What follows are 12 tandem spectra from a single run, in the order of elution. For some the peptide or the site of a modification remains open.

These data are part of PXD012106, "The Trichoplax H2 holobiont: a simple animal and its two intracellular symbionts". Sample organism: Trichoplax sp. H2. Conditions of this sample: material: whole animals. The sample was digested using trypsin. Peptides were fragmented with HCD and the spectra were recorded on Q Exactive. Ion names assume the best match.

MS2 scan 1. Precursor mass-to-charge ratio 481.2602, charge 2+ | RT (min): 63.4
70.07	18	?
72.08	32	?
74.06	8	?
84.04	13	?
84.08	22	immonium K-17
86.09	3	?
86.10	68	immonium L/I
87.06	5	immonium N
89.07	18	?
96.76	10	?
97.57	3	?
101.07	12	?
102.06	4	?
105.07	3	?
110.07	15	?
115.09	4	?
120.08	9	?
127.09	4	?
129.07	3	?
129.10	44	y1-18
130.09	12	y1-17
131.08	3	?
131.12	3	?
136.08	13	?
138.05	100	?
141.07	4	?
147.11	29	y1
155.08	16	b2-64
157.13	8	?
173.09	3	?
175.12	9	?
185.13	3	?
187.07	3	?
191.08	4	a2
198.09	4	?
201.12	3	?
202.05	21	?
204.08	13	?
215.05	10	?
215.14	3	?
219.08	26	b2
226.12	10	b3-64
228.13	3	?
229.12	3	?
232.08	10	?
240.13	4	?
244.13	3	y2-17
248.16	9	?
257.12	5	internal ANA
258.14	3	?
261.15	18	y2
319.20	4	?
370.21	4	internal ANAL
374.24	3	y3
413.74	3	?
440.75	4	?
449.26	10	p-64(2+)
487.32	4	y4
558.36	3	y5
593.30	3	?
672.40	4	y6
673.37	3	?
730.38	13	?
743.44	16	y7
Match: AM[Oxidation]ANALLNK (99%)
Mass error: -0.4 ppm
Source protein: glycine hydroxymethyltransferase (TRIADDRAFT_53932, B3RMF1)
Measured neutral mass: 960.506 Da

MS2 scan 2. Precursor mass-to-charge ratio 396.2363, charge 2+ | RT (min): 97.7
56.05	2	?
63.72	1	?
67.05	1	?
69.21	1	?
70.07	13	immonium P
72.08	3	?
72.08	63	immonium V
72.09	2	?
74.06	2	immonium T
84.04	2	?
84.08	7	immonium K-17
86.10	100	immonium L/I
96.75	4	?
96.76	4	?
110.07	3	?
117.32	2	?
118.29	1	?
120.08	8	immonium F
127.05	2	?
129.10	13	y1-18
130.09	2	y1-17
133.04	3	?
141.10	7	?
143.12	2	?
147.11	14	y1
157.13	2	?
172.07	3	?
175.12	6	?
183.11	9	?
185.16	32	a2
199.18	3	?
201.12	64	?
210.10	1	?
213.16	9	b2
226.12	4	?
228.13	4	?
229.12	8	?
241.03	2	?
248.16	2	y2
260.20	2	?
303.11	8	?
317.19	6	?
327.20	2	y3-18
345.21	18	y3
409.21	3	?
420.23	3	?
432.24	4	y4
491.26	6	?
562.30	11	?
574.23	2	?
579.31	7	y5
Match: VLFSPTK (98%)
Mass error: -1.1 ppm
Source protein: Enoyl reductase (ER) domain-containing protein (TRIADDRAFT_63385, B3S6Q1)
Measured neutral mass: 790.458 Da

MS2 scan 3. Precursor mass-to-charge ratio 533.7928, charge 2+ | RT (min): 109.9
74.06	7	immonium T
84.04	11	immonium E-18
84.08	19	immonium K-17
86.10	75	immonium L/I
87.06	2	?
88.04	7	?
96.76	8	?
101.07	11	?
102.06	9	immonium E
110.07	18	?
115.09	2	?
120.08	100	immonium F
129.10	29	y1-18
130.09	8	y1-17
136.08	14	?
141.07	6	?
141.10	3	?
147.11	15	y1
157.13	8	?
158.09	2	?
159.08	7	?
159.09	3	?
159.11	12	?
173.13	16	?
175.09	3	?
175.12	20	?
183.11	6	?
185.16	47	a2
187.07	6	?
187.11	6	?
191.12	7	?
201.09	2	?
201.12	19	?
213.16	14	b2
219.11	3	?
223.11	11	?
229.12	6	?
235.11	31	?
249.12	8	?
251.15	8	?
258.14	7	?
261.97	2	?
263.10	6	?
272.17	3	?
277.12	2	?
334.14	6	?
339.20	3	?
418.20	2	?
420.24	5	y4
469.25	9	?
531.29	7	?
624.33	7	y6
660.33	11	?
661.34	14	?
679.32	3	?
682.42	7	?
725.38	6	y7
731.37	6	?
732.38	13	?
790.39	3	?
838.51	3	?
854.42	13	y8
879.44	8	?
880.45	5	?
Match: LVETGFSSVK (99%)
Mass error: +0.4 ppm
Source protein: TCTP domain-containing protein (TRIADDRAFT_20959, B3RMQ5)
Measured neutral mass: 1065.571 Da
Probable second peptide in the scan: ADFAELNER, 2+, precursor 532.75. Ions: y1 175.12, b2 187.07, b3 334.14, y3 418.20, y4 531.29, y5 660.33, y6 731.37

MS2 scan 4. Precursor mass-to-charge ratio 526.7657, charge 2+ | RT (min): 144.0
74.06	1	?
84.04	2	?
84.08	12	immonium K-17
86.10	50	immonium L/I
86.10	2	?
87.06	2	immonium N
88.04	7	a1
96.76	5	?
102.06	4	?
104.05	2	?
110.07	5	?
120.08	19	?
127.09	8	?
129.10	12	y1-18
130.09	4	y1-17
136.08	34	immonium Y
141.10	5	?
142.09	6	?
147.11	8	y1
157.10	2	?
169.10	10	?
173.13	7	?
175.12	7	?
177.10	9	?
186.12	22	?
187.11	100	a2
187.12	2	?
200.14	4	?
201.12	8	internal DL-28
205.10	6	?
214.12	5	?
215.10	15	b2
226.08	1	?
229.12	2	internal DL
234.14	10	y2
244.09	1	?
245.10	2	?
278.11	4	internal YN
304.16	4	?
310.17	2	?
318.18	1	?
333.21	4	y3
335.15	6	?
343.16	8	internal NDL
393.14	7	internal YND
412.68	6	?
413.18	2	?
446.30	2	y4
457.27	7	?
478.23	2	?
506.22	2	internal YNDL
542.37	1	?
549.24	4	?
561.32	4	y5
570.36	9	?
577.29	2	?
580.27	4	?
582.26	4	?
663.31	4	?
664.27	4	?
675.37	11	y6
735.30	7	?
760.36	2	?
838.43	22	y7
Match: DVYNDLVSK (99%)
Mass error: -1.7 ppm
Source protein: ATP-citrate synthase (TRIADDRAFT_22398, B3RQH9)
Measured neutral mass: 1051.517 Da
Probable second peptide in the scan: GFLADVDC[Carbamidomethyl]R, 2+, precursor 526.75. Ions: y1 175.12, b2 205.10, b3 318.18, y2 335.15, y4 549.24, y5 664.27, y6 735.30

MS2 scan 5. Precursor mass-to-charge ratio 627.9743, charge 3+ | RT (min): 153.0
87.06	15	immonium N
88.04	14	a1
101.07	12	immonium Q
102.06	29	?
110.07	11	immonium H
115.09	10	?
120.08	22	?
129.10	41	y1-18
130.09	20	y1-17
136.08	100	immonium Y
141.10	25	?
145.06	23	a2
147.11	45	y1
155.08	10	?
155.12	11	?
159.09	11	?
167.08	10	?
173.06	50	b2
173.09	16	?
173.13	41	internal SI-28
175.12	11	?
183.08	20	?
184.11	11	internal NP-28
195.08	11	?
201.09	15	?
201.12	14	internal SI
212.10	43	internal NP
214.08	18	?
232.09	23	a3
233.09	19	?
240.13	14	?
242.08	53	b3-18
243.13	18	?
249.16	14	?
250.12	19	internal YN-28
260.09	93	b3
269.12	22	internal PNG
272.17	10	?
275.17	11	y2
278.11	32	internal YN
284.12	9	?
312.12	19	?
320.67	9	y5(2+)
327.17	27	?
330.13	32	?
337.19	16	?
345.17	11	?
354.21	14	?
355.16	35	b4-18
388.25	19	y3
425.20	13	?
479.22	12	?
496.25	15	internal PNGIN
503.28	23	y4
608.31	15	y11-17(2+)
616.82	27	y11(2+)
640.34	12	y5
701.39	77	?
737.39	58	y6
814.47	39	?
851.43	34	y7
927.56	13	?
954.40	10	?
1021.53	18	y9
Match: DGSIYNPNGINPHDLQK (99%)
Mass error: -0.3 ppm
Source protein: Glutamate dehydrogenase (TRIADDRAFT_36699, B3SB32)
Measured neutral mass: 1880.901 Da
Probable second peptide in the scan: EAELLGANLQAK, 2+, precursor 628.85. Ions: b2 201.09, b3 330.13, y7 701.39, y8 814.47, y9 927.56

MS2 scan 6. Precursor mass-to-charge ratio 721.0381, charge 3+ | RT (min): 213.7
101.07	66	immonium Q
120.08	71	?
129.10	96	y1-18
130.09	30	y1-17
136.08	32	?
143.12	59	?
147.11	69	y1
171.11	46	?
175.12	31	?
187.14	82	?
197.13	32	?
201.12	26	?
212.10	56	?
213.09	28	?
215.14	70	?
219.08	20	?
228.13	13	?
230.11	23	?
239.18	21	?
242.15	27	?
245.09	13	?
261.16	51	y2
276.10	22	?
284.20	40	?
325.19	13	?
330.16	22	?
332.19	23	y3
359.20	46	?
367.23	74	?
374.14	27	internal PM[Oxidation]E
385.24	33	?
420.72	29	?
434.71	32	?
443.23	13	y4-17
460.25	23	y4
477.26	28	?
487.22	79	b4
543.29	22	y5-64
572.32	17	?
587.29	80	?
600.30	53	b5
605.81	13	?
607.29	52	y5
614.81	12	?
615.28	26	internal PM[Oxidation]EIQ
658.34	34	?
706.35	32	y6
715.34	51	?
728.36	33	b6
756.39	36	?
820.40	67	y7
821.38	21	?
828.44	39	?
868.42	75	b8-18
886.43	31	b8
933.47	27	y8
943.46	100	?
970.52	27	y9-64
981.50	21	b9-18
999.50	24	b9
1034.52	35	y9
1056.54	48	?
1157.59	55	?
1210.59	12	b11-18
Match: IPM[Oxidation]EIQGTIQTLNVM[Oxidation]QANK (99%)
Mass error: +0.3 ppm
Source protein: Lipid-binding serum glycoprotein N-terminal domain-containing protein (TRIADDRAFT_53032, B3RN43)
Measured neutral mass: 2160.092 Da
Probable second peptide in the scan: GILTIDLQGGNPSR, 2+, precursor 720.90. Ions: b2 171.11, y1 175.12, b3 284.20, y3 359.20, b4 385.24, y6 587.29, y7 715.34, y9 943.46, y10 1056.54, y11 1157.59

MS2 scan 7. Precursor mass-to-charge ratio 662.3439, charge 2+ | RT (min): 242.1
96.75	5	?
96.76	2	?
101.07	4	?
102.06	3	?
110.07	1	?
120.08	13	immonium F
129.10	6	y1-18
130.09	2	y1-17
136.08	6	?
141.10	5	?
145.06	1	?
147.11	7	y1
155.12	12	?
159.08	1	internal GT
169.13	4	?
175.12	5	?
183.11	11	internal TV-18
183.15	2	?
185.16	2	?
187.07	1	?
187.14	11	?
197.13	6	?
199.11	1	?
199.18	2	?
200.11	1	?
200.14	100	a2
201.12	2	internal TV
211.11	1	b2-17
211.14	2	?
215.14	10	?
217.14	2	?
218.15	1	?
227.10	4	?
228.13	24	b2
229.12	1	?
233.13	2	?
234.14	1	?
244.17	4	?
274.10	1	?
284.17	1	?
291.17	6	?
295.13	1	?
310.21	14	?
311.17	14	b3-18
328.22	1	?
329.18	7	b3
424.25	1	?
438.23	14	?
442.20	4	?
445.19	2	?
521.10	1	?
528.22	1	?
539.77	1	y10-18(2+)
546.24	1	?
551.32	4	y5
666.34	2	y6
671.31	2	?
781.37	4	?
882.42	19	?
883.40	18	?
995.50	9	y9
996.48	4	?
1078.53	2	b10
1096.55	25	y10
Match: LNTKNSDFGTVK (90%)
Mass error: -7.4 ppm
Source protein: DUF3719 domain-containing protein (TRIADDRAFT_59656, B3S629)
Measured neutral mass: 1322.673 Da

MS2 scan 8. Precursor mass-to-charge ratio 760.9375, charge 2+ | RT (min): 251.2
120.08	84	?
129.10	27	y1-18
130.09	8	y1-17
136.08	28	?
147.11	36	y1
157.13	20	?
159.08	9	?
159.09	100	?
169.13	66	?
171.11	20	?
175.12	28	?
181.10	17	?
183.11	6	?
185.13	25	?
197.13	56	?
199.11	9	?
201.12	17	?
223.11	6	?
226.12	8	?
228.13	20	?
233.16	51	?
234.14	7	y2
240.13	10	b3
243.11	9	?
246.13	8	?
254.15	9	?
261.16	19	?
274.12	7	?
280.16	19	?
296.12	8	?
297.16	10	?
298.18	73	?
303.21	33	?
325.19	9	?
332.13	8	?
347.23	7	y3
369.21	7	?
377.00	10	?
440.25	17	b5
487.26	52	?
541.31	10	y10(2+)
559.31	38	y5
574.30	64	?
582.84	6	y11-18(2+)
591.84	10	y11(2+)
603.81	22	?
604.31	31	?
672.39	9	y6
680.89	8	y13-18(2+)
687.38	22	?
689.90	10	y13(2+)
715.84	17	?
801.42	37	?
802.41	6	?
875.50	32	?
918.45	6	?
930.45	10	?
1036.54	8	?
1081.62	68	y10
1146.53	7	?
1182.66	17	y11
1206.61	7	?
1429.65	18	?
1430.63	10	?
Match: AAPVTPQAILPDLSK (99%)
Mass error: -0.4 ppm
Source protein: Counting factor associated protein D (TRIADDRAFT_36902, B3RJ92)
Measured neutral mass: 1519.860 Da

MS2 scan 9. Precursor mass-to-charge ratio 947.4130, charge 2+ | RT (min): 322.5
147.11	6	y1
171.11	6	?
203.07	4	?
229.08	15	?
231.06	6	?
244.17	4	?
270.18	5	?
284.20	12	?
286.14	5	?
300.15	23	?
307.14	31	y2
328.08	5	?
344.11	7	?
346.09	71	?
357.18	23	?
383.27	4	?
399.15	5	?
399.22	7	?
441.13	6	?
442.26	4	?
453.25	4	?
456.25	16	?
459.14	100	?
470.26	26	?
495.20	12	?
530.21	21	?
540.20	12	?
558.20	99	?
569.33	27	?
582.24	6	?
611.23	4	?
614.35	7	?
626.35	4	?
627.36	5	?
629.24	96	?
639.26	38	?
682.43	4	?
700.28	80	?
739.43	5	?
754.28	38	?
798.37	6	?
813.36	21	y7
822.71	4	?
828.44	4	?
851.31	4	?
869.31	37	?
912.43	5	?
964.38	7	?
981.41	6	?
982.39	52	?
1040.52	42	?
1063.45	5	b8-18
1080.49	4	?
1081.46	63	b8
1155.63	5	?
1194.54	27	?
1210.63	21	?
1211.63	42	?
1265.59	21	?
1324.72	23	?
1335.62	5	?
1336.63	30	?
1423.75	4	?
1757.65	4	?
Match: HC[Carbamidomethyl]KFDFVM[Oxidation]NHTGPC[Carbamidomethyl]K (30%) or HC[Carbamidomethyl]KFDFM[Oxidation]VNHTGPC[Carbamidomethyl]K (30%)
The order of two neighbouring residues is in doubt.
Measured neutral mass: 1892.811 Da
Probable second peptide in the scan: IADVAVIGIPDVDAGELPK, 2+, precursor 946.52. Ions: y2 244.17, b3 300.15, b4 399.22, b5 470.26, b6 569.33, y6 614.35, b8 739.43, y8 828.44, y10 1040.52, y12 1210.63

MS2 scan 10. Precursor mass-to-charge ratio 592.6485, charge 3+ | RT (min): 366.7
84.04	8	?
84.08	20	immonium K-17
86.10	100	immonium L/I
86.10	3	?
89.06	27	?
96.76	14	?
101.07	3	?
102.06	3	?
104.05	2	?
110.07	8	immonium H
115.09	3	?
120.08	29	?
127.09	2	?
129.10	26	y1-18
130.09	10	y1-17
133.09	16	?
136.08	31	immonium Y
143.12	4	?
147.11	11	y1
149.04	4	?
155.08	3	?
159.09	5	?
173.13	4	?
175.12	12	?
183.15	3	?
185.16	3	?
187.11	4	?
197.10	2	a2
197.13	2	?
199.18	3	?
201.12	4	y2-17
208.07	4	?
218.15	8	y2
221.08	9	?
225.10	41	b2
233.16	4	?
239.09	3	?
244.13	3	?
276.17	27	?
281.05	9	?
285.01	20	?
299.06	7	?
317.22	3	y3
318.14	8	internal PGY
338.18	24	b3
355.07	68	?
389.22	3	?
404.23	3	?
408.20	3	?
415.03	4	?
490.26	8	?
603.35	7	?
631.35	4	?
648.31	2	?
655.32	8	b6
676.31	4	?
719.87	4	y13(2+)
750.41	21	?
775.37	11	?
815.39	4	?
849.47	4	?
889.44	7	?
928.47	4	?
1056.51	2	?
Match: SHLPGYVADYDKIVAK (90%)
Mass error: -1.0 ppm
Source protein: Peroxiredoxin-5 (TRIADDRAFT_49711, B3RLY4)
Measured neutral mass: 1774.924 Da

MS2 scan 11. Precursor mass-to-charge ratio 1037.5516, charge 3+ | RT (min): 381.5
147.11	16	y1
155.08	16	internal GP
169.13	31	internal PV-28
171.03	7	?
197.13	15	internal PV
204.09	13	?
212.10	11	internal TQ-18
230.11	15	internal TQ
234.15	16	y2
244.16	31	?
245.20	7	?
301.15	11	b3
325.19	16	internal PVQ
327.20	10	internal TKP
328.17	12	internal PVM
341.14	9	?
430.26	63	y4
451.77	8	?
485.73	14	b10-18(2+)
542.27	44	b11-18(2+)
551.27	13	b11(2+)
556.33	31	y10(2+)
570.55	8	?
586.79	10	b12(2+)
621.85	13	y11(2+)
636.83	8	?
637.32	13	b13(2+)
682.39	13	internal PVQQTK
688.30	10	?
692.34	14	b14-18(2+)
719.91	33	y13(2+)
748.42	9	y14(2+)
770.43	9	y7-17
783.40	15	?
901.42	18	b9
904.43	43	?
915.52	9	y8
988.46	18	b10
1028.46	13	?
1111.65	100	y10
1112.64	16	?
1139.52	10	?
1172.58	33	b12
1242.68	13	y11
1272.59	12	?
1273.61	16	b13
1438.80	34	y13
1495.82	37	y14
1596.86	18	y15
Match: KGDSEAAELSLATQLTGPVMPVQQTKPVSK (99%)
Mass error: +0.0 ppm
Source protein: 60S ribosomal protein L13 (TRIADDRAFT_37040, B3RIP5)
Measured neutral mass: 3109.633 Da

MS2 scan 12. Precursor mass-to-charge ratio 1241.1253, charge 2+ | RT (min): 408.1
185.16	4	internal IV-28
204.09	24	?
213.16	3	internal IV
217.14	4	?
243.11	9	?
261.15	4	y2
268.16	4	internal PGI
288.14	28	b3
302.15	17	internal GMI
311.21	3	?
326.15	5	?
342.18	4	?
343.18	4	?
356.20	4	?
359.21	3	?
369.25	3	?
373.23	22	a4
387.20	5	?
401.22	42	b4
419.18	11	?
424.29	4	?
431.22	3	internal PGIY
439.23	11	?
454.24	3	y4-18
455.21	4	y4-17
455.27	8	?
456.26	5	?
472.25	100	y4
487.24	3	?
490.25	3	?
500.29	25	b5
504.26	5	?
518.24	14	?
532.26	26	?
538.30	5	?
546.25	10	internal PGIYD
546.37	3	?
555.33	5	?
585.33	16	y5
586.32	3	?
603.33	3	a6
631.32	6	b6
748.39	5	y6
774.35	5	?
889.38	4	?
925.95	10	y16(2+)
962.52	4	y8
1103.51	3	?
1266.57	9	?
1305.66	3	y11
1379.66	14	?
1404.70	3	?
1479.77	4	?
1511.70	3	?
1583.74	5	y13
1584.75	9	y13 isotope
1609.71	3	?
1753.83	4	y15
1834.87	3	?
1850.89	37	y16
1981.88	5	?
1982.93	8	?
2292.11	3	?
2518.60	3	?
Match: VGMIVMPGIYDLDDTLYIPNNK (99%)
Mass error: +1.2 ppm
Source protein: Uncharacterized protein (TRIADDRAFT_62513, B3SE08)
Measured neutral mass: 2480.236 Da